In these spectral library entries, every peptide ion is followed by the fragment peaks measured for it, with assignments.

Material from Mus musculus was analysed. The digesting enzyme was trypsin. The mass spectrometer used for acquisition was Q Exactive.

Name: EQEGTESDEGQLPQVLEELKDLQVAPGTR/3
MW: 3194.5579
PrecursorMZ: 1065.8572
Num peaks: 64
102.0549 32 a1
120.0805 20
129.0653 60
129.1018 26
175.1182 21 y1
212.1018 24
226.1175 60 internal-PQ
240.0965 140 b2-H2O
241.0807 27 b2-NH3
258.1072 53 b2
270.1067 39
325.1852 50 internal-PQV
352.1119 21
369.1388 46 b3-H2O
371.1540 22
381.1382 35
399.1485 23
426.1568 23 b4-H2O
430.2391 175 y4
438.2698 30 internal-LPQV
501.2760 121 y5
509.1964 57
510.1877 23
517.1829 26
527.2072 31 b5-H2O
567.3126 28 internal-PQVLE
600.3441 56 y6
638.2390 39
656.2465 21 b6-H2O
696.3524 25 internal-PQVLEE
728.3980 89 y7
809.4313 31
841.4825 117 y8
956.5113 170 y9
1052.5620 19
1084.6089 117 y10
1197.6931 90 y11
1218.1404 41 y22 2+
1219.6162 19
1261.6675 44 y23 2+
1326.1843 40 y24 2+
1326.7059 63
1455.7789 88 y13
1463.8177 19
1568.8496 156 y14
1667.8960 27
1667.9293 57 y15
1795.9585 33 y16
1858.0101 25
1875.0104 36 y17-H2O
1892.0461 55
1893.0283 999 y17
2006.1156 231 y18
2134.1660 23 y19
2174.1494 19 y20-NH3
2191.1921 199 y20
2302.2354 39 y21-H2O
2319.2383 112
2522.2952 141 y23
2633.3157 26 y24-H2O
2752.3564 43 y25
2791.3816 20 y26-H2O
2809.4175 96 y26
2938.4077 34 y27
Match confidence: confident